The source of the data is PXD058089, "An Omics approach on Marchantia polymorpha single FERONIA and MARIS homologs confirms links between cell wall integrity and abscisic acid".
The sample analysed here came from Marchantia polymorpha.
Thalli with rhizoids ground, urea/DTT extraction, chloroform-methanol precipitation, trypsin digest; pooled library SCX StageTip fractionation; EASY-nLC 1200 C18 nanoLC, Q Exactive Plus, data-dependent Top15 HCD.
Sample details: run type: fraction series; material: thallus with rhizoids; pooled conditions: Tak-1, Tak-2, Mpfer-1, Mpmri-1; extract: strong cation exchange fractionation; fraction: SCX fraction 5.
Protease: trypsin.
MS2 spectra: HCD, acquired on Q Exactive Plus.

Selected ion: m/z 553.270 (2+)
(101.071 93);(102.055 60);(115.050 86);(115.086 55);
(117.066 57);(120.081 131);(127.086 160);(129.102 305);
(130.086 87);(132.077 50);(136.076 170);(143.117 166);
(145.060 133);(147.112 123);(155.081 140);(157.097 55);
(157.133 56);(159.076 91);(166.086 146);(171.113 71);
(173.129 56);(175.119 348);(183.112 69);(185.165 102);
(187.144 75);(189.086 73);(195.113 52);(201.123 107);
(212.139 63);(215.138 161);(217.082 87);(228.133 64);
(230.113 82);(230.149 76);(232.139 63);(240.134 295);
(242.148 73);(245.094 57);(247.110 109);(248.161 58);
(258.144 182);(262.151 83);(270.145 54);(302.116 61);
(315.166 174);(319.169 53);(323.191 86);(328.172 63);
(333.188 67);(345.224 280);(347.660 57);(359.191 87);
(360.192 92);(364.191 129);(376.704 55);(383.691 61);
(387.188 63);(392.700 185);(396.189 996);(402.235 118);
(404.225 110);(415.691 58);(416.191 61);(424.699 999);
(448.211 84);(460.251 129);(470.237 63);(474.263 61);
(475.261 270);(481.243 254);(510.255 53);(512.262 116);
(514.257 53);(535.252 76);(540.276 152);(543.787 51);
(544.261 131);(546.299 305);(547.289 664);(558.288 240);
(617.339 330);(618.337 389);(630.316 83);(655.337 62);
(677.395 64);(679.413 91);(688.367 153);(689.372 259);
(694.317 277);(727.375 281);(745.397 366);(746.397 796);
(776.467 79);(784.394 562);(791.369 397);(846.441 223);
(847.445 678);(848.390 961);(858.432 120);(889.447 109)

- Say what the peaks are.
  {"424.699": "y8^2+", "396.189": "y7^2+", "848.390": "y8", "784.394": "y8-64", "791.369": "y7", "175.119": "y1", "240.134": "b3-18", "727.375": "y7-64", "345.224": "y3", "694.317": "y6", "481.243": "y9^2+", "392.700": "y8-64^2+", "258.144": "b3", "315.166": "b4", "145.060": "b2", "544.261": "prec-18^2+", "460.251": "y4", "364.191": "y7-64^2+", "630.316": "y6-64", "230.149": "a3", "228.133": "int(GIG)", "302.116": "int(GPM[Oxidation])", "416.191": "y8-18^2+ isotope", "415.691": "y8-18^2+", "347.660": "y6^2+", "117.066": "a2"}

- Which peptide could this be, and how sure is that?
  SGIGPM[Oxidation]SDGLR - secure, 99%
Apparently also in the isolation window: GSITGAAAAATGR/2 at m/z 552.29, with y2 232.139, y3 333.188, b4 359.191, y4 404.225, y5 475.261, y6 546.299, b7 558.288, y7 617.339, y8 688.367, y9 745.397, y10 846.441